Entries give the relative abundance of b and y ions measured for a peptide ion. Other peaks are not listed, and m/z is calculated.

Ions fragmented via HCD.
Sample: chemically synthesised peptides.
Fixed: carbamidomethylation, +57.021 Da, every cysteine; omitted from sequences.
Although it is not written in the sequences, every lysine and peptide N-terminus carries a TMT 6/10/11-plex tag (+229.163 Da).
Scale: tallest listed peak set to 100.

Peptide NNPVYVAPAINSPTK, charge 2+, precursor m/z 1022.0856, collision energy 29
344.213=18 [b1],
376.276=18 [y1],
458.256=51 [b2],
555.309=11 [b3],
574.376=40 [y3],
654.377=32 [b4],
661.408=25 [y4],
775.451=25 [y5],
817.441=56 [b5],
888.535=10 [y6],
916.509=71 [b6],
987.546=83 [b7],
1056.625=100 [y8],
1127.662=68 [y9],
1226.731=26 [y10],
1382.763=9 [b11],
1389.794=28 [y11],
1585.915=18 [y13]

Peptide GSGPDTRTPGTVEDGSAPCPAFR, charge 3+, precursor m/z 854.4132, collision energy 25
175.119=2 [y1],
431.245=1 [b3],
450.740=1 [b7++],
490.277=1 [y4],
501.264=3 [b8++],
643.325=50 [b5],
678.359=2 [b12++],
742.881=5 [b13++],
747.361=5 [y6],
780.859=1 [y15++],
800.394=34 [b14++],
907.940=7 [b17++],
959.957=100 [y18++],
962.451=18 [y9],
1036.481=3 [b19++],
1077.478=3 [y10],
1094.508=1 [y21++],
1120.526=2 [b21++],
1138.024=1 [y22++],
1194.060=3 [b22++],
1206.521=2 [y11]

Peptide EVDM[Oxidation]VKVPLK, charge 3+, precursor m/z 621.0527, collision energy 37
293.710=3 [y3++],
359.213=22 [b1],
376.276=25 [y1],
458.281=11 [b2],
489.360=5 [y2],
521.873=12 [y5++],
571.407=9 [y6++],
573.308=55 [b3],
586.413=100 [y3],
588.839=17 [b6++],
638.373=12 [b7++],
644.925=9 [y7++],
685.481=18 [y4],
720.344=2 [b4],
743.441=3 [b9++],
751.973=3 [y9++],
1042.739=2 [y5]

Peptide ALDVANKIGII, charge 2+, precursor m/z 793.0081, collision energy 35
301.207=54 [b1],
302.207=3 [y3],
414.291=27 [b2],
415.292=3 [y4],
529.318=100 [b3],
585.866=87 [b7++],
586.366=29 [y9++],
642.408=70 [b8++],
642.908=25 [y10++],
670.919=91 [b9++],
699.424=15 [b5],
727.461=61 [b10++],
772.549=9 [y5],
813.467=10 [b6],
886.592=9 [y6],
957.629=13 [y7],
1056.698=18 [y8],
1171.725=8 [y9],
1284.809=5 [y10]

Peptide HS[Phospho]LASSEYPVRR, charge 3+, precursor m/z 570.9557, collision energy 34
166.114=3 [y2++],
175.119=78 [y1],
264.174=26 [y4++],
324.159=5 [b3++],
331.220=3 [y2],
345.706=100 [y5++],
359.678=9 [b4++],
367.229=14 [b1],
410.227=4 [y6++],
453.743=12 [y7++],
497.259=13 [y8++],
527.341=37 [y4],
532.778=12 [y9++],
589.320=31 [y10++],
690.405=11 [y5],
718.349=5 [b4],
768.874=4 [b11++],
819.447=4 [y6]

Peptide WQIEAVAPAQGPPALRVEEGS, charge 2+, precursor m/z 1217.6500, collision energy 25
416.250=17 [b1],
544.308=17 [b2],
657.392=17 [b3],
786.435=33 [b4],
857.472=33 [b5],
956.540=67 [b6],
1027.577=100 [b7],
1072.097=33 [b18++],
1111.574=17 [y11],
1136.618=50 [b19++],
1407.723=50 [y14],
1478.760=33 [y15]

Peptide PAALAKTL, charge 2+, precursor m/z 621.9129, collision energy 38
132.102=7 [y1],
233.150=11 [y2],
398.260=65 [b2],
469.297=100 [b3],
505.842=68 [b6++],
556.366=55 [b7++],
582.381=82 [b4],
590.407=56 [y3],
653.418=65 [b5],
661.445=77 [y4],
774.529=54 [y5],
845.566=50 [y6],
916.603=20 [y7]

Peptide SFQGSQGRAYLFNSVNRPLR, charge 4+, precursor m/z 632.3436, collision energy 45
175.119=100 [y1],
271.182=9 [y4++],
288.203=6 [y2],
317.202=37 [b1],
377.738=5 [y6++],
385.256=46 [y3],
421.254=9 [y7++],
464.271=41 [b2],
478.275=4 [y8++],
539.286=24 [b8++],
551.809=9 [y9++],
574.804=18 [b9++],
592.329=29 [b3],
608.352=14 [y10++],
649.351=33 [b4],
655.400=5 [y5],
656.336=59 [b10++],
688.368=4 [y18+++],
689.883=11 [y11++],
712.878=31 [b11++],
725.402=12 [y12++],
736.383=18 [b5],
786.412=14 [b12++],
841.500=8 [y7],
843.433=15 [b13++],
864.441=11 [b6],
886.950=4 [b14++],
936.484=4 [b15++],
939.508=15 [y16++],
955.543=5 [y8]

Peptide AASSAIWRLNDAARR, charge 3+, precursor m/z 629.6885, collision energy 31
175.119=100 [y1],
237.151=2 [y4++],
301.207=6 [b1],
331.220=1 [y2],
372.244=3 [b2],
459.276=2 [b3],
473.294=18 [y4],
536.809=7 [b8++],
546.308=3 [b4],
588.321=2 [y5],
593.351=1 [b9++],
617.346=9 [b5],
650.372=6 [b10++],
707.886=53 [b11++],
730.430=7 [b6],
743.404=4 [b12++],
758.411=1 [y13++],
778.923=6 [b13++],
793.929=2 [y14++],
815.448=1 [y7],
856.973=45 [b14++]

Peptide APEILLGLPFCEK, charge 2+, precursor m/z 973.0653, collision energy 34
301.207=80 [b1],
376.276=57 [y1],
398.260=3 [b2],
505.318=8 [y2],
527.303=27 [b3],
640.387=29 [b4],
665.349=12 [y3],
753.471=32 [b5],
812.417=4 [y4],
822.965=4 [y12++],
866.555=24 [b6],
909.470=100 [y5],
923.576=28 [b7],
1022.554=11 [y6],
1036.660=28 [b8],
1079.576=37 [y7],
1192.660=17 [y8],
1280.782=1 [b10],
1305.744=11 [y9],
1418.828=4 [y10],
1440.812=1 [b11],
1569.855=4 [b12],
1644.923=14 [y12]

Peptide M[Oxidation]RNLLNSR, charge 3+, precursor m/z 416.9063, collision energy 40
175.119=94 [y1],
262.151=30 [y2],
267.157=1 [b2++],
324.178=3 [b3++],
376.194=100 [y3],
380.720=1 [b4++],
436.757=19 [y7++],
437.263=39 [b5++],
489.278=80 [y4],
494.284=3 [b6++],
602.362=25 [y5],
716.405=25 [y6]